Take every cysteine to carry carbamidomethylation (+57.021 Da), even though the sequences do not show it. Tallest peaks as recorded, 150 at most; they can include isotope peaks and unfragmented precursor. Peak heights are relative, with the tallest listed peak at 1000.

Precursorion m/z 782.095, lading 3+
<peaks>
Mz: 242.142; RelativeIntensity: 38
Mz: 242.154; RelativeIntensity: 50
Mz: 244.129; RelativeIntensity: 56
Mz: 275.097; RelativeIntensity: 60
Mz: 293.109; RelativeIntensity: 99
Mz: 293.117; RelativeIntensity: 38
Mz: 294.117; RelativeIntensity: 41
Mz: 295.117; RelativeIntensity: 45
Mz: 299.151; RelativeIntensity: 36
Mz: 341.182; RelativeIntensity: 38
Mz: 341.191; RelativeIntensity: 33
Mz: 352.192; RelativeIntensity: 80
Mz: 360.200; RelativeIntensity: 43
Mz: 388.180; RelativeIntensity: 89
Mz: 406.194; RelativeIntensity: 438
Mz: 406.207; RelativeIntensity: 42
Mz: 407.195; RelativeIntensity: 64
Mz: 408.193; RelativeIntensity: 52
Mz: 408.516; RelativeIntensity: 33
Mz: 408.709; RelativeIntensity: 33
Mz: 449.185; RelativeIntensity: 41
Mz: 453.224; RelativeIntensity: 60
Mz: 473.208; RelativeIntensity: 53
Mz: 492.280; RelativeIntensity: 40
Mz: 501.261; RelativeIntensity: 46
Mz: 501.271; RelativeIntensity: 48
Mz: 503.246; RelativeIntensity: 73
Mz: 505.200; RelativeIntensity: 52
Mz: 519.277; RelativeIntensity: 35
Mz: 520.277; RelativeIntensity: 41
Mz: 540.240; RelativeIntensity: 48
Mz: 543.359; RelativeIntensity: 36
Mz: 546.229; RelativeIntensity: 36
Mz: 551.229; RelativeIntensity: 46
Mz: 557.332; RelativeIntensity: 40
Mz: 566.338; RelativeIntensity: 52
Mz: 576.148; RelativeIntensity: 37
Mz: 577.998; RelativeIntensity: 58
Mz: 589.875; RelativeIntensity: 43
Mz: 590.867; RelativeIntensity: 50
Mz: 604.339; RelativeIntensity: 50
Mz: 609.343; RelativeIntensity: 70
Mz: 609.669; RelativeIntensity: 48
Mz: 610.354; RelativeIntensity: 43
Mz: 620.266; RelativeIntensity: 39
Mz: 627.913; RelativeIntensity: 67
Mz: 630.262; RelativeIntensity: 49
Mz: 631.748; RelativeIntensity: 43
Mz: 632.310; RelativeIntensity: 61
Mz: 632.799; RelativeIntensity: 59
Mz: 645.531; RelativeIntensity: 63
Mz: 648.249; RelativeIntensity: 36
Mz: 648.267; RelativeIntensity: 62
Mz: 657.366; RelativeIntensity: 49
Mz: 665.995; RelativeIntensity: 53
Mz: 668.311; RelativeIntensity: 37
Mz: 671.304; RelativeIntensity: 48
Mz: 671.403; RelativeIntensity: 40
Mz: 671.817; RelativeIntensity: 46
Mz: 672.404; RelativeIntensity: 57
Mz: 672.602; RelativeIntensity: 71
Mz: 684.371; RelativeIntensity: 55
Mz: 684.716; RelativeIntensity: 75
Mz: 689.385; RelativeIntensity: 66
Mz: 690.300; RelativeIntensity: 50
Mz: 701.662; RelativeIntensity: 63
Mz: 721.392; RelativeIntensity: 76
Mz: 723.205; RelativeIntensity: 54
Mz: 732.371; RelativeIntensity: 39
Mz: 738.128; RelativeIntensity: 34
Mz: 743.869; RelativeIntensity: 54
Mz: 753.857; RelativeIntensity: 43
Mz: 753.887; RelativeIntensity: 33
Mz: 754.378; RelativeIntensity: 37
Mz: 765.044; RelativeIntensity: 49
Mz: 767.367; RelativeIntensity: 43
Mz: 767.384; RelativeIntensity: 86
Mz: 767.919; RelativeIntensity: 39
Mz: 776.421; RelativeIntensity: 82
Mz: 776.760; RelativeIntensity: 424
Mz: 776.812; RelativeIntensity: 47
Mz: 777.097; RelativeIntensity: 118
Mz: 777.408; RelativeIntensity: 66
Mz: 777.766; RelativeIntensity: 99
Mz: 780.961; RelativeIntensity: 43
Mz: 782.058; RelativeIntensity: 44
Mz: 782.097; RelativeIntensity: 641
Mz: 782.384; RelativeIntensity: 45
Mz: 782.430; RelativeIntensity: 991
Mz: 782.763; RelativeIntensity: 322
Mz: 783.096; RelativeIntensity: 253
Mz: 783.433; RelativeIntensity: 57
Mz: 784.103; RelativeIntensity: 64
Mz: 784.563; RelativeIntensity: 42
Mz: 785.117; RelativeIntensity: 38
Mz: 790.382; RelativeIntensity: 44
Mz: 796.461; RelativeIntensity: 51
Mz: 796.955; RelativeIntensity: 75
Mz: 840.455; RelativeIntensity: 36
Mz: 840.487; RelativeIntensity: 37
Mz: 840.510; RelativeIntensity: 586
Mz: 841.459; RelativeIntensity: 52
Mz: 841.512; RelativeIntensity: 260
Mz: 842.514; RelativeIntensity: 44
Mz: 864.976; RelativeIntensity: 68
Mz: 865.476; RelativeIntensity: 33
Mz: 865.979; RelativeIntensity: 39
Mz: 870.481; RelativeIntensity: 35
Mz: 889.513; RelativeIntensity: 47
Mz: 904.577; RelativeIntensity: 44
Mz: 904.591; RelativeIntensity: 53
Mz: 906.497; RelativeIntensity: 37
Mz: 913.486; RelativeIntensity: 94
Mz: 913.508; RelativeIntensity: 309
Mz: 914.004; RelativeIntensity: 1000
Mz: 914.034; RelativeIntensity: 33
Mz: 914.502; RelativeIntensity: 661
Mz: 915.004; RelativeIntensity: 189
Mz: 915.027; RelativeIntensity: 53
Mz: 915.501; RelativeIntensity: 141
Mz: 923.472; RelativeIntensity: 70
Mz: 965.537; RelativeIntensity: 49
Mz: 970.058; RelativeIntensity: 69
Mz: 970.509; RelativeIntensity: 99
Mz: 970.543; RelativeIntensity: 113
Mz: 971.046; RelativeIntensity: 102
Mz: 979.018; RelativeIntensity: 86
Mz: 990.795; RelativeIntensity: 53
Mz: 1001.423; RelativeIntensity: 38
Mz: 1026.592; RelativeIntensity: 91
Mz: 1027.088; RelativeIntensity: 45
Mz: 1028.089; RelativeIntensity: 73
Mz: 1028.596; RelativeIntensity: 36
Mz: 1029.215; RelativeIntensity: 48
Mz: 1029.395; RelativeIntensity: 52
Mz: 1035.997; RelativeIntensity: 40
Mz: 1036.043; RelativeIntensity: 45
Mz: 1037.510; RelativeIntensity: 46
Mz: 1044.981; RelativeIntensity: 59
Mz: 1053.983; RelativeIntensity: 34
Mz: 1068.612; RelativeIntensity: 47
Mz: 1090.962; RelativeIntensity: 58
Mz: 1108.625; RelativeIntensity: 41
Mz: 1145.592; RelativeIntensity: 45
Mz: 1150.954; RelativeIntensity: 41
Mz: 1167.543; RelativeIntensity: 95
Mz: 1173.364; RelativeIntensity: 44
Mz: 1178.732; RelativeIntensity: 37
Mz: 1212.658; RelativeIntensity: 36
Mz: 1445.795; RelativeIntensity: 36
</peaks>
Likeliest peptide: EYLIPHSYYPLKPEIILQK
Assignment confidence: secure
Other contenders: none in contention
Modifications: none
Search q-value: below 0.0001
Measured neutral mass: 2343.263 Da
Marked peaks: 275.097 b2-H2O, 293.109 b2, 388.180 b3-H2O, 406.194 b3, 407.195 b3 isotope, 501.271 b4-H2O, 519.277 b4, 589.875 y10++, 632.310 b10++, 671.403 y11++, 776.421 p-NH3+++, 782.097 p+++, 782.430 p+++ isotope, 782.763 p+++ 2nd isotope, 783.096 p+++ 3rd isotope, 796.461 y13++, 840.510 y7, 841.512 y7 isotope, 842.514 y7 2nd isotope, 864.976 y14++, 865.476 y14++ isotope, 865.979 y14++ 2nd isotope, 913.486 b15-H2O++, 913.508 y15++, 970.058 y16++, 970.509 b16-NH3++, 979.018 b16++, 1026.592 y17++, 1027.088 y17++ isotope, 1178.732 y10

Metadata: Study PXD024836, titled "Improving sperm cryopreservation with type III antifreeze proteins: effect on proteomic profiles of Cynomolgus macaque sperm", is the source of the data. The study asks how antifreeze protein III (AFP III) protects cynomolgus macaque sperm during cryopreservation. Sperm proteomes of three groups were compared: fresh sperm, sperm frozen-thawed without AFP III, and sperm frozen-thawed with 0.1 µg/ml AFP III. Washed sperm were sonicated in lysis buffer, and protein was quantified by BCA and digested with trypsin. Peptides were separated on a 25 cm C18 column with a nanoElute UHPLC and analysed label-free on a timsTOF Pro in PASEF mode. Conditions of this sample: organism: Macaca fascicularis; material: sperm. Digestion: trypsin. The experiment used timsTOF Pro as its mass spectrometer.